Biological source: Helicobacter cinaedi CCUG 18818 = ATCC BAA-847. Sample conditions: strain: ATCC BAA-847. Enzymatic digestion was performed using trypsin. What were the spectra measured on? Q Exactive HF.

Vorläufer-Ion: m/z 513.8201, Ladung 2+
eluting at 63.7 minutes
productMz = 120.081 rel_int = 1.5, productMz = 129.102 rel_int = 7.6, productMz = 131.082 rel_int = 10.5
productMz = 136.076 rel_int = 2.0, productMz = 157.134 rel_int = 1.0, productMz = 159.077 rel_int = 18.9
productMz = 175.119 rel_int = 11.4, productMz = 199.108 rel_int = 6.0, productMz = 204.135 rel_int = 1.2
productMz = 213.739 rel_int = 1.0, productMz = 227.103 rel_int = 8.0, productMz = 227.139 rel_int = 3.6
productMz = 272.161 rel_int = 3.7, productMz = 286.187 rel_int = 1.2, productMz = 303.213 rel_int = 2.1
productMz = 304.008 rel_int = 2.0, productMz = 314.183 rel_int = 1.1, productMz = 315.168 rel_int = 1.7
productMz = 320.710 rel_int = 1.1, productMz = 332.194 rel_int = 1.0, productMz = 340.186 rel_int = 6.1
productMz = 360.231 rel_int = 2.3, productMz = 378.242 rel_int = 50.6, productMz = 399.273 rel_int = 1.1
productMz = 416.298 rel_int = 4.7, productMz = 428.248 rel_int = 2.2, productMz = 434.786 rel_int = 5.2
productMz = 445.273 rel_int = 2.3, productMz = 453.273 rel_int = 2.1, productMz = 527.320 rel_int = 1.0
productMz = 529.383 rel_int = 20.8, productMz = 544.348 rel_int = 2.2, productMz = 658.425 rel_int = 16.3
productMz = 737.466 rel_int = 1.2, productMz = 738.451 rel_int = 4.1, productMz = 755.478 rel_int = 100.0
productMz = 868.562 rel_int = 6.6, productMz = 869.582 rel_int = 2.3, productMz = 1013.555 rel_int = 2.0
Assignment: SALPELLKR [very high, 99%]
PTMs: none; Formula: C46H83N13O13; Monoisotopic mass: 1025.6233 Da; Intensity explained: 88%; Cleavages seen: 7 of 8; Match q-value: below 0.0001; Protein match: Glycolate oxidase (glcD, A0AAI8MPB1); Residues: 348-356; Protein's organism: Helicobacter cinaedi; Observed mass: 1025.626 Da
Ions assigned:
ion	m/z
a2	131.082
b2	159.077
y1	175.119
internal PE-CO	199.108
internal PE	227.103
b3	272.161
y2-NH3	286.187
y2	303.213
y5-H2O²⁺	320.710
internal LPE	340.186
y6²⁺	378.242
y3-NH3	399.273
y3	416.298
y7²⁺	434.786
internal LPEL	453.273
y4	529.383
y5	658.425
y6-H2O	737.466
y6-NH3	738.451
y6	755.478
y7	868.562